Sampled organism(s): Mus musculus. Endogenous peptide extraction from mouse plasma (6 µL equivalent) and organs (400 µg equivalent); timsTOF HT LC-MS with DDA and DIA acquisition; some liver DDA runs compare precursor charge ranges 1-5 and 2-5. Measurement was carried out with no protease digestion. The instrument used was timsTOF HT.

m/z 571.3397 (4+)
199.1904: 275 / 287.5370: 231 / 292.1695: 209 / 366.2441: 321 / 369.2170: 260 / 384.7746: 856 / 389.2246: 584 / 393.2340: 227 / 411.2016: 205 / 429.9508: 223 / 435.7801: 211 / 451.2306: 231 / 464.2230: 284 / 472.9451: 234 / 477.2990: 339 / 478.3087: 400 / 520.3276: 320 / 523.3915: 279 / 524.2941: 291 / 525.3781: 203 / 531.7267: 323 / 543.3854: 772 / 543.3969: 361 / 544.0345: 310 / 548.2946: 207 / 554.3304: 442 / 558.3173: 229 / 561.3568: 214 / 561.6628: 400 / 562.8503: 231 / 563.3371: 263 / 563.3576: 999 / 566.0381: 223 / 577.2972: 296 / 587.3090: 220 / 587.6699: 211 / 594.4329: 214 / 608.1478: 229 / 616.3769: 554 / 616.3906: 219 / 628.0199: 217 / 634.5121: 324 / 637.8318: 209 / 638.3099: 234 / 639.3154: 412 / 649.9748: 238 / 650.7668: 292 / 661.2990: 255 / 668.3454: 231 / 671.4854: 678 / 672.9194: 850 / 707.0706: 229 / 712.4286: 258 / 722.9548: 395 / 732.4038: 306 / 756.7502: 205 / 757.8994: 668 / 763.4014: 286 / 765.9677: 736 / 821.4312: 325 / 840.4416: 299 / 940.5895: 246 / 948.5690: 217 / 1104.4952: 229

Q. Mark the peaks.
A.
| m/z | ion |
|---|---|
| 543.3854 | y5+ |
| 671.4854 | y6+ |
| 384.7746 | y7++ |
| 940.5895 | y9+ |
| 616.3769 | y11++ |
| 672.9194 | y12++ |
| 765.9677 | y14++ |
| 712.4286 | y19+++ |
| 389.2246 | b3+ |
| 639.3154 | b5+ |
| 757.8994 | b13++ |
| 821.4312 | b7-H2O+ |

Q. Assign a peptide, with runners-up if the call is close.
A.
1. M[+15.9949]KLYSLSVLYKGDPKAVLLK, secure

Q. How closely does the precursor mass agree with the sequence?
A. By calculation the m/z is 571.3353, which means an error of +7.8 ppm.

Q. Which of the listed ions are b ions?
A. b3, b5 and b13.